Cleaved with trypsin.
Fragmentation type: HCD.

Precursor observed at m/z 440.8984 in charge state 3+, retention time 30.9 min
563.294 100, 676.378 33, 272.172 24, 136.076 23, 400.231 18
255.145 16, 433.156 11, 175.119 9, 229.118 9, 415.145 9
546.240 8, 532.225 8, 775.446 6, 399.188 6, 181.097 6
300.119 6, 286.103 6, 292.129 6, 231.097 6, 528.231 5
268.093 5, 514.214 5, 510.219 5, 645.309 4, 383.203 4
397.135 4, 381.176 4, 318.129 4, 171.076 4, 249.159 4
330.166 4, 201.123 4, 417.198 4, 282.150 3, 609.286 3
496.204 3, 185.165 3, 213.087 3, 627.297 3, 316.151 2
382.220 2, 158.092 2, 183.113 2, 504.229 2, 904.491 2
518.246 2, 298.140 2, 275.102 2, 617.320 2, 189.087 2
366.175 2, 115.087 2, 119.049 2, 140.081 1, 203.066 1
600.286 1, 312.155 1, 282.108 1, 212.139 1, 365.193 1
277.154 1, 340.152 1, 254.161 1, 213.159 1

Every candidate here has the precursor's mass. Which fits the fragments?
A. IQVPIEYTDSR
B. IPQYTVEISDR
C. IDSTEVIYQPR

C, IDSTEVIYQPR.

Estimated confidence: 99%
What each peak is:
136.076 → immonium Y
158.092 → y1-NH3+
171.076 → internal ST-H2O
175.119 → y1+
185.165 → internal VI-CO
189.087 → internal ST
201.123 → a2+
203.066 → internal DS
213.087 → internal TE-H2O
213.159 → internal VI
229.118 → b2+
231.097 → internal TE
249.159 → internal IY-CO
254.161 → y2-H2O+
255.145 → y2-NH3+
272.172 → y2+
277.154 → internal IY
282.150 → y4++
292.129 → internal YQ
298.140 → b3-H2O+
300.119 → internal STE-H2O
312.155 → internal TEV-H2O
316.151 → b3+
318.129 → internal STE
330.166 → internal TEV
382.220 → y3-H2O+
383.203 → y3-NH3+
399.188 → b4-H2O+
400.231 → y3+
417.198 → b4+
433.156 → internal DSTE
518.246 → a5+
528.231 → b5-H2O+
546.240 → b5+
563.294 → y4+
627.297 → b6-H2O+
645.309 → b6+
676.378 → y5+
775.446 → y6+
904.491 → y7+